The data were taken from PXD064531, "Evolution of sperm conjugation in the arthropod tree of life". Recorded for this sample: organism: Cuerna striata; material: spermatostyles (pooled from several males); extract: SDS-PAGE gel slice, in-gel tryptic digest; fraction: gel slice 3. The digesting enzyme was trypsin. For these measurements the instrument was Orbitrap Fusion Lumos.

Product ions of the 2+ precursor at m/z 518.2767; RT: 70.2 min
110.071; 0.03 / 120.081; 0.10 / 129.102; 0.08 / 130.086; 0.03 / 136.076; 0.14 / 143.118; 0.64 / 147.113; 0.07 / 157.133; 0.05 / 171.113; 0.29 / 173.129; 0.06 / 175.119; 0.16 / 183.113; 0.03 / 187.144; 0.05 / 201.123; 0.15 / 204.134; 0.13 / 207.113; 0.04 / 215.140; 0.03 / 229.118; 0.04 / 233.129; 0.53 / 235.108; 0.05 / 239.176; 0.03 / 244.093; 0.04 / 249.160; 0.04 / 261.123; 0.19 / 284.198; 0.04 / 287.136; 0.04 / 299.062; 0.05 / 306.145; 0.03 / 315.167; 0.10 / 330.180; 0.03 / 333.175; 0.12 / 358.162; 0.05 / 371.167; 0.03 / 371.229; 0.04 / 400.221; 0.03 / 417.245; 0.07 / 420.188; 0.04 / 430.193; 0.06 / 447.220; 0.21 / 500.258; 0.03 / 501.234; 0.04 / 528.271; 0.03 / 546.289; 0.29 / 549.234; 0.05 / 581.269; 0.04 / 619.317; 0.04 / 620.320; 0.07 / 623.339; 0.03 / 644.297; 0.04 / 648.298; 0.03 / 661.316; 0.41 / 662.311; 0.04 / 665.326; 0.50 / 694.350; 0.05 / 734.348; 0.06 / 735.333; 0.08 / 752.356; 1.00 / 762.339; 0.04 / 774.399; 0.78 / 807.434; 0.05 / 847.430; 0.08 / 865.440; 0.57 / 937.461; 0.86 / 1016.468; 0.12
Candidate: GILSFANEGK
Estimated confidence: high
Monoisotopic mass: 1034.5397 Da | Mass error: -0.8 ppm | Explained intensity: 51% | Backbone bonds with an ion: 7 of 9 | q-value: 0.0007 | Protein: PPIase cyclophilin-type domain-containing protein (g.31819, A0A1B6GAN2) | Protein positions: 216-225 | Precursor neutral mass: 1034.539 Da | Stretches of unproven order: G1-I2, F5-A6
What each peak is:
110.071; 0.03 (none) / 120.081; 0.10 (F immonium) / 129.102; 0.08 (y1-H2O+) / 130.086; 0.03 (y1-NH3+) / 136.076; 0.14 (none) / 143.118; 0.64 (a2+) / 147.113; 0.07 (y1+) / 157.133; 0.05 (none) / 171.113; 0.29 (b2+) / 173.129; 0.06 (int LS-CO) / 175.119; 0.16 (none) / 183.113; 0.03 (int LS-H2O) / 187.144; 0.05 (none) / 201.123; 0.15 (int LS) / 204.134; 0.13 (y2+) / 207.113; 0.04 (int SF-CO) / 215.140; 0.03 (none) / 229.118; 0.04 (none) / 233.129; 0.53 (none) / 235.108; 0.05 (int SF) / 239.176; 0.03 (none) / 244.093; 0.04 (int NE) / 249.160; 0.04 (none) / 261.123; 0.19 (none) / 284.198; 0.04 (b3+) / 287.136; 0.04 (none) / 299.062; 0.05 (none) / 306.145; 0.03 (int SFA) / 315.167; 0.10 (y3-H2O+) / 330.180; 0.03 (none) / 333.175; 0.12 (y3+) / 358.162; 0.05 (none) / 371.167; 0.03 (none) / 371.229; 0.04 (b4+) / 400.221; 0.03 (none) / 417.245; 0.07 (none) / 420.188; 0.04 (int SFAN) / 430.193; 0.06 (y4-NH3+) / 447.220; 0.21 (y4+) / 500.258; 0.03 (none) / 501.234; 0.04 (y5-NH3+) / 528.271; 0.03 (none) / 546.289; 0.29 (none) / 549.234; 0.05 (none) / 581.269; 0.04 (none) / 619.317; 0.04 (none) / 620.320; 0.07 (none) / 623.339; 0.03 (none) / 644.297; 0.04 (none) / 648.298; 0.03 (y6-NH3+) / 661.316; 0.41 (none) / 662.311; 0.04 (none) / 665.326; 0.50 (y6+) / 694.350; 0.05 (none) / 734.348; 0.06 (y7-H2O+) / 735.333; 0.08 (y7-NH3+) / 752.356; 1.00 (y7+) / 762.339; 0.04 (none) / 774.399; 0.78 (none) / 807.434; 0.05 (none) / 847.430; 0.08 (y8-H2O+) / 865.440; 0.57 (y8+) / 937.461; 0.86 (none) / 1016.468; 0.12 (none)